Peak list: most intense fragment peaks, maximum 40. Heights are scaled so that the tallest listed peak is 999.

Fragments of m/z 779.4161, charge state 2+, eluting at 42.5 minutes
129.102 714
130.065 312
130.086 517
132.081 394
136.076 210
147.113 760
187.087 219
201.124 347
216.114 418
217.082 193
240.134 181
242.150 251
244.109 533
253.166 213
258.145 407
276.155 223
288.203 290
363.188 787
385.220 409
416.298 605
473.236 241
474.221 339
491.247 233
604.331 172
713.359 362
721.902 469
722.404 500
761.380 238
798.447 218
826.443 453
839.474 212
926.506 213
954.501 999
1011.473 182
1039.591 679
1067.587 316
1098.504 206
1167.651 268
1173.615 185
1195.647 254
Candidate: DIRPSGSLQIQSEK
Conf.: almost certain
Monoisotopic mass: 1556.8158 Da
Error: +1.2 ppm
Share of listed intensity explained: 71%
Bonds covered: 9 of 13
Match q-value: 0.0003
Protein: Chemotaxis protein CheW (cheW-1, F7IUZ1)
Protein positions: 235-248
Organism: Treponema denticola
Observed mass: 1556.818 Da
Fragment annotation:
129.102 714 y1-H2O
130.065 312 ?
130.086 517 y1-NH3
132.081 394 ?
136.076 210 ?
147.113 760 y1
187.087 219 ?
201.124 347 a2
216.114 418 ?
217.082 193 internal SE
240.134 181 ?
242.150 251 internal LQ
244.109 533 ?
253.166 213 ?
258.145 407 y2-H2O
276.155 223 y2
288.203 290 ?
363.188 787 y3
385.220 409 b3
416.298 605 ?
473.236 241 y4-H2O
474.221 339 y4-NH3
491.247 233 y4
604.331 172 y5
713.359 362 b7
721.902 469 y13^2+
722.404 500 y13^2+ isotope
761.380 238 ?
798.447 218 a8
826.443 453 b8
839.474 212 ?
926.506 213 a9
954.501 999 b9
1011.473 182 ?
1039.591 679 a10
1067.587 316 b10
1098.504 206 ?
1167.651 268 a11
1173.615 185 y11
1195.647 254 b11

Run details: Sample source (organism): Treponema denticola ATCC 35405. The sample: strain: ATCC 35405. Digestion: trypsin. Spectra were recorded on Q Exactive using HCD fragmentation.